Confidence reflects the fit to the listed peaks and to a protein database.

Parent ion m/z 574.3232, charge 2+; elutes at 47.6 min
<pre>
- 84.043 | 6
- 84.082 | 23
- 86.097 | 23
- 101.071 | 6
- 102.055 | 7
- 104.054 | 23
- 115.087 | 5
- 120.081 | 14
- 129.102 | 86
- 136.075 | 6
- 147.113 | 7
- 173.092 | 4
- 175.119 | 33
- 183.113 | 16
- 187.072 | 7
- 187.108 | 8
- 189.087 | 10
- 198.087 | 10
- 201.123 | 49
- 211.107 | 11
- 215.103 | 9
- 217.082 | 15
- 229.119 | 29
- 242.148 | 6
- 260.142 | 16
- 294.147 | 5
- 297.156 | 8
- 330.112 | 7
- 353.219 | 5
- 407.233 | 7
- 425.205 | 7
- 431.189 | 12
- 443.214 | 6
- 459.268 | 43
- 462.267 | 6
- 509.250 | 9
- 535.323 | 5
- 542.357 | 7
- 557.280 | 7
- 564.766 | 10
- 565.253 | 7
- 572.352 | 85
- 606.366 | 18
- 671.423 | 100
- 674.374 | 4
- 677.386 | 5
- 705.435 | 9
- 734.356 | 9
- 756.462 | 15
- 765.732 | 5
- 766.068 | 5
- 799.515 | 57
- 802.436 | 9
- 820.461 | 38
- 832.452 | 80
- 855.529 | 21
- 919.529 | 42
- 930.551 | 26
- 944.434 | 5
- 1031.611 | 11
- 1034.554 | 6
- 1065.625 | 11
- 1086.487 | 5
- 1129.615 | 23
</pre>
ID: EVVDVAKLM[Oxidation]K, near certain, 99%
Elemental formula: C50H90N12O16S
Calculated mass: 1146.6318 Da
Error: +0.0 ppm
Explained intensity: 38%
Backbone bonds with an ion: 8 of 9
Protein: Unconventional myosin-X (MYO10, Q9HD67)
Organism: Homo sapiens
Order taken from the database: E1-V2
Fragment matches:
<pre>
- 84.043 | 6 [E-H2O immonium]
- 84.082 | 23 [K-NH3 immonium]
- 86.097 | 23 [L/I immonium]
- 101.071 | 6 [unassigned]
- 102.055 | 7 [a1]
- 104.054 | 23 [M immonium]
- 115.087 | 5 [unassigned]
- 120.081 | 14 [unassigned]
- 129.102 | 86 [y1-H2O]
- 136.075 | 6 [unassigned]
- 147.113 | 7 [y1]
- 173.092 | 4 [unassigned]
- 175.119 | 33 [unassigned]
- 183.113 | 16 [unassigned]
- 187.072 | 7 [unassigned]
- 187.108 | 8 [unassigned]
- 189.087 | 10 [unassigned]
- 198.087 | 10 [unassigned]
- 201.123 | 49 [a2]
- 211.107 | 11 [b2-H2O]
- 215.103 | 9 [unassigned]
- 217.082 | 15 [unassigned]
- 229.119 | 29 [b2]
- 242.148 | 6 [unassigned]
- 260.142 | 16 [unassigned]
- 294.147 | 5 [y2]
- 297.156 | 8 [unassigned]
- 330.112 | 7 [unassigned]
- 353.219 | 5 [y6^2]
- 407.233 | 7 [y3]
- 425.205 | 7 [b4-H2O]
- 431.189 | 12 [unassigned]
- 443.214 | 6 [b4]
- 459.268 | 43 [unassigned]
- 462.267 | 6 [unassigned]
- 509.250 | 9 [unassigned]
- 535.323 | 5 [y4]
- 542.357 | 7 [unassigned]
- 557.280 | 7 [unassigned]
- 564.766 | 10 [unassigned]
- 565.253 | 7 [unassigned]
- 572.352 | 85 [unassigned]
- 606.366 | 18 [y5]
- 671.423 | 100 [unassigned]
- 674.374 | 4 [unassigned]
- 677.386 | 5 [unassigned]
- 705.435 | 9 [y6]
- 734.356 | 9 [unassigned]
- 756.462 | 15 [y7-CH4SO]
- 765.732 | 5 [unassigned]
- 766.068 | 5 [unassigned]
- 799.515 | 57 [unassigned]
- 802.436 | 9 [unassigned]
- 820.461 | 38 [y7]
- 832.452 | 80 [unassigned]
- 855.529 | 21 [y8-CH4SO]
- 919.529 | 42 [y8]
- 930.551 | 26 [unassigned]
- 944.434 | 5 [unassigned]
- 1031.611 | 11 [unassigned]
- 1034.554 | 6 [unassigned]
- 1065.625 | 11 [unassigned]
- 1086.487 | 5 [unassigned]
- 1129.615 | 23 [unassigned]
</pre>
Apparently also in the isolation window: DTMKVLGVQR, 2+, precursor 573.82. Ions: y1 (175.119) | b2 (217.082) | y4 (459.268) | y5 (572.352) | y6 (671.423) | y7 (799.515) | y8 (930.551) | y9 (1031.611)

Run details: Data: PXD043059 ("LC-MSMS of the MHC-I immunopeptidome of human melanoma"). This one is from Homo sapiens. Sample details: extract: MHC class I immunoprecipitated peptides. Note that the peptides were measured with no protease digestion. The peptides were measured on orbitrap.